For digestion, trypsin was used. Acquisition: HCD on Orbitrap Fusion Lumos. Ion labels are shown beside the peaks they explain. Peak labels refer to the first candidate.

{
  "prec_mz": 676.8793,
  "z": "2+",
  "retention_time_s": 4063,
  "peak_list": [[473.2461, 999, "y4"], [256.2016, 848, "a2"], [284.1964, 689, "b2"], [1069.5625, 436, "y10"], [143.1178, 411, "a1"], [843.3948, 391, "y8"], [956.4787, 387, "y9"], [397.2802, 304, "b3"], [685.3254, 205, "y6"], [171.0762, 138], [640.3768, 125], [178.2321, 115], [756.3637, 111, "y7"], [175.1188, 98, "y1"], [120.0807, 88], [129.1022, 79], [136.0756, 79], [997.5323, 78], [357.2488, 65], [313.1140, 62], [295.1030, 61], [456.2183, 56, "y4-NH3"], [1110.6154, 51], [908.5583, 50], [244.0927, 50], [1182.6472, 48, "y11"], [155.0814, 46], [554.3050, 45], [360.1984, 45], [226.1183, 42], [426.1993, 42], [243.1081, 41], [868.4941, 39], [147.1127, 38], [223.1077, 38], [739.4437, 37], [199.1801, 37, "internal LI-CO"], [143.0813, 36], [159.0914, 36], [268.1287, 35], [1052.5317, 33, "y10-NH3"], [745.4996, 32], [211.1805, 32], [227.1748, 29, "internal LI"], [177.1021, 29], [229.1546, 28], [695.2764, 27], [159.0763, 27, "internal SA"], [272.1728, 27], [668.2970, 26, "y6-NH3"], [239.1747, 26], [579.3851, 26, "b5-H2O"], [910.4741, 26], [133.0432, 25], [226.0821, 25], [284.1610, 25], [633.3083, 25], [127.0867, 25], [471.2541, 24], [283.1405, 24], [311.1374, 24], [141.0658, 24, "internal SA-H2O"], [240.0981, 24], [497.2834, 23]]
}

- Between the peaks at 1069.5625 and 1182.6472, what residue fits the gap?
  It works out to 113.0847, which fits leucine or isoleucine (L/I) (residue mass 113.0841).

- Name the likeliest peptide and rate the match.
  [+57.0215]-LLIISAPDPSNR
Certainty: 85%